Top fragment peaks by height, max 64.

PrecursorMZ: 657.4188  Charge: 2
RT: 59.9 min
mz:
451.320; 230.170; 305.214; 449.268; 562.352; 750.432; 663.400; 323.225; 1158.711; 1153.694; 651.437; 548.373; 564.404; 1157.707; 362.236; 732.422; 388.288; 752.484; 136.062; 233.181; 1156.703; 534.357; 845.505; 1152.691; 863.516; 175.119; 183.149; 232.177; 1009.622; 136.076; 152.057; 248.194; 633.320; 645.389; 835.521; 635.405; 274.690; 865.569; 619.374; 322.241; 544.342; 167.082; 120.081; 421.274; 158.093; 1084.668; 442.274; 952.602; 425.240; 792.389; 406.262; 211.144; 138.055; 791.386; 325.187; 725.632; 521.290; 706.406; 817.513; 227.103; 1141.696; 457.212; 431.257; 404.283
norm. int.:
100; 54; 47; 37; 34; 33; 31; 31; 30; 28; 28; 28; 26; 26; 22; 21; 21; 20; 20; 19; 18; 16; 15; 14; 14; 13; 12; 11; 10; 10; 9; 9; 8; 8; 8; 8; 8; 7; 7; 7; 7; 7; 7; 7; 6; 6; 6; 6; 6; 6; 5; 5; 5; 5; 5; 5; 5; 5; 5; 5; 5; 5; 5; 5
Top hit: [TMTpro]-GSLTSLK[TMTpro]
Confidence in the match: firm, 99%
Alternative assignments: none found
Modified residues: a TMTpro tag on the N-terminus and a TMTpro tag on K7; Chemical formula: C46[13C]14H106N10[15N]4O17; Theoretical neutral mass: 1312.8211 Da; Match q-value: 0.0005; From protein: Translation initiation factor IF-2, mitochondrial (Mtif2, Q91YJ5); Protein positions: 671-677; Order taken from the database: none
Fragment matches:
mz,ion
451.32,y1 +K[TMTpro]
564.40,y2 +L
651.44,y3 +S
752.48,y4 +T
865.57,y5 +L
952.60,y6 +S
362.24,b1 +[TMTpro]-G
449.27,b2 +S
562.35,b3 +L
663.40,b4 +T
750.43,b5 +S
863.52,b6 +L
431.26,b2-H2O
544.34,b3-H2O
645.39,b4-H2O
732.42,b5-H2O
845.51,b6-H2O
421.27,a2
534.36,a3
635.41,a4
835.52,a6
305.21,tag ion

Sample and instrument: The sample was taken from Mus musculus. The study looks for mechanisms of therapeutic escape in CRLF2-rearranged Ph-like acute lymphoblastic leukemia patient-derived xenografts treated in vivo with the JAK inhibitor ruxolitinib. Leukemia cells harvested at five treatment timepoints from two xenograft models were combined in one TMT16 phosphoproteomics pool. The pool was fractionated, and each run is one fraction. Experimental condition: run type: fraction series; material: leukemia cells from xenograft; health: CRLF2-rearranged Ph-like B-cell acute lymphoblastic leukemia; treatment: ruxolitinib in vivo; extract: TiO2 phosphopeptide enrichment; mixed channels: ruxolitinib 0, 3, 7, 28, 56 days in two xenograft models; fraction: 15. Proteolysis was carried out with trypsin. Fragmentation by HCD; spectra measured on Q Exactive HF.